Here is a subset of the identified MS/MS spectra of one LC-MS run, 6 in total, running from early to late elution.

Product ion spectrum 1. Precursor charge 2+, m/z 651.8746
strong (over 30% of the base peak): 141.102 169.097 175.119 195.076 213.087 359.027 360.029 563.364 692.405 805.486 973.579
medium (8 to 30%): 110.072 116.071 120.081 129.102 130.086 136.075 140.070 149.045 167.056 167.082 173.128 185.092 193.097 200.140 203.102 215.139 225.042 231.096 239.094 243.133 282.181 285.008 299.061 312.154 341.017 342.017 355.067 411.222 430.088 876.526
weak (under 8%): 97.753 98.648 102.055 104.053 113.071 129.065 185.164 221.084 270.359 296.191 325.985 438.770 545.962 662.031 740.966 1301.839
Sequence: ETVPAIEIFKR
Conf.: very high, 99%
Alternatives: none found
Calculated monoisotopic mass: 1301.7343 Da | Mass error: +0.2 ppm | Share of listed intensity explained: 39% | Backbone bonds with an ion: 7 of 10 | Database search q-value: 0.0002
What each peak is: 102.055 is a1 | 120.081 is F immonium | 175.119 is y1 | 203.102 is a2 | 213.087 is b2-H2O | 231.096 is b2 | 282.181 is internal-PAI | 312.154 is b3-H2O | 411.222 is internal-PAIE | 438.770 is y7²⁺ | 563.364 is y4 | 692.405 is y5 | 805.486 is y6 | 876.526 is y7 | 973.579 is y8

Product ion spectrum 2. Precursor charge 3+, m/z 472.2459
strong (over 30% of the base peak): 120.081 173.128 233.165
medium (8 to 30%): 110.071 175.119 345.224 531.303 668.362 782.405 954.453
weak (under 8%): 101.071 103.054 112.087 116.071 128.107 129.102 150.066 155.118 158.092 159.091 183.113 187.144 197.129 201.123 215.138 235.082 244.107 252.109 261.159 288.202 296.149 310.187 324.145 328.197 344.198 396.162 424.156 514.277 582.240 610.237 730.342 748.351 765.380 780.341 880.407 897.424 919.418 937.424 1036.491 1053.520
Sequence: FLTVGDNHWGLR
Conf.: very high, 99%
Alternatives: none found
Calculated monoisotopic mass: 1413.7153 Da | Mass error: +0.4 ppm | Share of listed intensity explained: 90% | Backbone bonds with an ion: 10 of 11 | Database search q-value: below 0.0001
What each peak is: 110.071 is H immonium | 112.087 is R-NH3 immonium | 120.081 is F immonium | 158.092 is y1-NH3 | 159.091 is W immonium | 173.128 is internal-TV-CO | 175.119 is y1 | 183.113 is internal-TV-H2O | 187.144 is internal-LT-CO | 197.129 is internal-LT-H2O | 201.123 is internal-TV | 215.138 is internal-LT | 233.165 is a2 | 244.107 is internal-WG | 252.109 is internal-NH | 261.159 is b2 | 288.202 is y2 | 296.149 is internal-HW-CO | 324.145 is internal-HW | 328.197 is y3-NH3 | 344.198 is b3-H2O | 345.224 is y3 | 424.156 is internal-GDNH | 514.277 is y4-NH3 | 531.303 is y4 | 668.362 is y5 | 730.342 is b7-NH3 | 765.380 is y6-NH3 | 782.405 is y6 | 880.407 is y7-NH3 | 897.424 is y7 | 937.424 is y8-NH3 | 954.453 is y8 | 1036.491 is y9-NH3 | 1053.520 is y9

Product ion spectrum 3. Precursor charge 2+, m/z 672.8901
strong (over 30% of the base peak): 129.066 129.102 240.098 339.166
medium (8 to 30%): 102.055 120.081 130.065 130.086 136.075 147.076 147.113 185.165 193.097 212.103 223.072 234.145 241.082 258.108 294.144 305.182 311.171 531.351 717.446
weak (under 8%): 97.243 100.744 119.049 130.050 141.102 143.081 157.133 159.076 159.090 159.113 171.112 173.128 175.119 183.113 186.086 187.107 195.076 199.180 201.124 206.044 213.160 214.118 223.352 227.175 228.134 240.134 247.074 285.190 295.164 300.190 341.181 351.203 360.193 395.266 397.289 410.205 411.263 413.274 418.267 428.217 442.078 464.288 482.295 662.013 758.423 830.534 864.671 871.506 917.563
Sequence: EQVASLSVLIASK
Conf.: very high, 99%
Alternatives: none found
Calculated monoisotopic mass: 1343.7660 Da | Mass error: -0.3 ppm | Share of listed intensity explained: 59% | Backbone bonds with an ion: 9 of 12 | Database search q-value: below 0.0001
What each peak is: 102.055 is a1 | 129.102 is y1-H2O | 130.086 is y1-NH3 | 147.113 is y1 | 159.076 is internal-AS | 159.113 is internal-SV-CO | 171.112 is internal-VA | 173.128 is internal-SL-CO | 183.113 is internal-SL-H2O | 185.165 is internal-VL-CO | 187.107 is internal-SV | 199.180 is internal-LI-CO | 201.124 is internal-SL | 213.160 is internal-VL | 227.175 is internal-LI | 228.134 is internal-QV | 234.145 is y2 | 240.098 is b2-H2O | 241.082 is b2-NH3 | 258.108 is b2 | 300.190 is internal-LSV | 305.182 is y3 | 339.166 is b3-H2O | 410.205 is b4-H2O | 413.274 is internal-LSVL | 418.267 is y4 | 428.217 is b4 | 531.351 is y5 | 717.446 is y7 | 830.534 is y8 | 917.563 is y9

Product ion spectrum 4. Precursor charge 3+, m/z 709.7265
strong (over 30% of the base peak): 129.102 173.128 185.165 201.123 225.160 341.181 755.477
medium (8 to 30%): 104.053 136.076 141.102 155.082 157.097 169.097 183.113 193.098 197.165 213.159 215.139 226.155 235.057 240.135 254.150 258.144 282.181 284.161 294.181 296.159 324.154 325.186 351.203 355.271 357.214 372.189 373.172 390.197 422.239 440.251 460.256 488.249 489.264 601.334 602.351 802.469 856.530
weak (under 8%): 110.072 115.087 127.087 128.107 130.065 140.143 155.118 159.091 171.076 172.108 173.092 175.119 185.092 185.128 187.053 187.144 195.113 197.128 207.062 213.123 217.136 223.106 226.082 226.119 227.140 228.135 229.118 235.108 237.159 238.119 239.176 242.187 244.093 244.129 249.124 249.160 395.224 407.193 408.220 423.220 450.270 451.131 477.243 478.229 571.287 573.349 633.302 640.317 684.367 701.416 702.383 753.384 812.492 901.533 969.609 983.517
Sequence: LSVTAGNTAGVSPAVTVIVQDK
Conf.: high, 90%
Alternatives: none found
Calculated monoisotopic mass: 2126.1583 Da | Mass error: -0.3 ppm | Share of listed intensity explained: 27% | Backbone bonds with an ion: 7 of 21 | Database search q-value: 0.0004
What each peak is: 129.102 is y1-H2O | 173.128 is a2 | 183.113 is b2-H2O | 201.123 is b2 | 244.129 is y2-H2O | 282.181 is b3-H2O | 372.189 is y3-H2O | 373.172 is y3-NH3 | 390.197 is y3 | 489.264 is y4 | 602.351 is y5 | 701.416 is y6 | 802.469 is y7 | 901.533 is y8

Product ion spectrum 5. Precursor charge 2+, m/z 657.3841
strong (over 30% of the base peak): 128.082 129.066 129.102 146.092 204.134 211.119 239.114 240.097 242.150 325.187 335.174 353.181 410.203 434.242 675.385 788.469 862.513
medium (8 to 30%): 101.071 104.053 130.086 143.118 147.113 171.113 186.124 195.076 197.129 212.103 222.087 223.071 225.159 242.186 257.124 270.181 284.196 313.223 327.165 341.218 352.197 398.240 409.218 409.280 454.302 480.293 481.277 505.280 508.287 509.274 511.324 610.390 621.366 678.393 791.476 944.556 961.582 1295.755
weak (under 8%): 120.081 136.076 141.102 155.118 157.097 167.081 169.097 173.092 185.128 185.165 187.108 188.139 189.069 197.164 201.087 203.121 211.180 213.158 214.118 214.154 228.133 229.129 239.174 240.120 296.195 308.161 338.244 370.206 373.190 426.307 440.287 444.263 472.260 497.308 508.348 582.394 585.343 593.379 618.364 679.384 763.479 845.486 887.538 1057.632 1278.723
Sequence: QQIGVIGLAVMGK
Conf.: very high, 99%
Alternatives: none found
Calculated monoisotopic mass: 1312.7537 Da | Mass error: -0.0 ppm | Share of listed intensity explained: 69% | Backbone bonds with an ion: 11 of 12 | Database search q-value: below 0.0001
What each peak is: 101.071 is a1 | 104.053 is M immonium | 129.102 is y1-H2O | 130.086 is y1-NH3 | 143.118 is internal-IG-CO | 147.113 is y1 | 157.097 is internal-GV | 171.113 is internal-IG | 185.128 is internal-LA | 185.165 is internal-VI-CO | 186.124 is y2-H2O | 187.108 is y2-NH3 | 189.069 is internal-MG | 204.134 is y2 | 213.158 is internal-VI | 214.154 is internal-QI-CO | 229.129 is a2 | 239.114 is b2-H2O | 240.097 is b2-NH3 | 242.150 is internal-QI | 257.124 is b2 | 270.181 is internal-IGV | 284.196 is internal-IGL | 335.174 is y3 | 341.218 is internal-GLAV | 352.197 is b3-H2O | 353.181 is b3-NH3 | 370.206 is b3 | 398.240 is internal-QIGV | 409.218 is b4-H2O | 410.203 is b4-NH3 | 434.242 is y4 | 505.280 is y5 | 508.287 is b5-H2O | 509.274 is b5-NH3 | 618.364 is y6 | 621.366 is b6-H2O | 675.385 is y7 | 678.393 is b7-H2O | 788.469 is y8 | 791.476 is b8-H2O | 862.513 is b9-H2O | 887.538 is y9 | 944.556 is y10 | 961.582 is b10-H2O

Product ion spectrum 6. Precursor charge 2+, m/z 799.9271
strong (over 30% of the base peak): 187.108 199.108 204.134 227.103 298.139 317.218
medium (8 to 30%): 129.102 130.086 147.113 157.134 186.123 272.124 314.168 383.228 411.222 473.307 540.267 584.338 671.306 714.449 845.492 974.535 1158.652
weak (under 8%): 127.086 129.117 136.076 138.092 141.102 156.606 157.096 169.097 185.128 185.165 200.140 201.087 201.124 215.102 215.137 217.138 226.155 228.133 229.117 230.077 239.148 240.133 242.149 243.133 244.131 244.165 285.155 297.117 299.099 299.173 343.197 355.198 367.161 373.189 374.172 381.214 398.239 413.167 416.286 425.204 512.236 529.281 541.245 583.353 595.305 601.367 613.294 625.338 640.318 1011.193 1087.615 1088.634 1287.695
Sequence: DVPEAIEMIQGVLGK
Conf.: very high, 99%
Alternatives: none found
Calculated monoisotopic mass: 1597.8385 Da | Mass error: +0.7 ppm | Share of listed intensity explained: 60% | Backbone bonds with an ion: 13 of 14 | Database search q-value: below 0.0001
What each peak is: 129.102 is y1-H2O | 130.086 is y1-NH3 | 147.113 is y1 | 186.123 is y2-H2O | 187.108 is a2 | 204.134 is y2 | 215.102 is b2 | 285.155 is internal-QGV | 298.139 is internal-PEA | 299.173 is internal-IQG | 314.168 is internal-EAI | 317.218 is y3 | 373.189 is internal-MIQ | 374.172 is internal-IEM | 398.239 is internal-IQGV | 411.222 is internal-PEAI | 416.286 is y4 | 473.307 is y5 | 512.236 is b5 | 540.267 is internal-PEAIE | 584.338 is y6-NH3 | 601.367 is y6 | 671.306 is internal-PEAIEM | 714.449 is y7 | 845.492 is y8 | 974.535 is y9 | 1087.615 is y10 | 1158.652 is y11 | 1287.695 is y12

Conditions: organism=Priestia megaterium NBRC 15308 = ATCC 14581. Sample conditions: strain: NBRC 15308 (ATCC 14581). The proteins had been digested by trypsin. Source instrument: Q Exactive.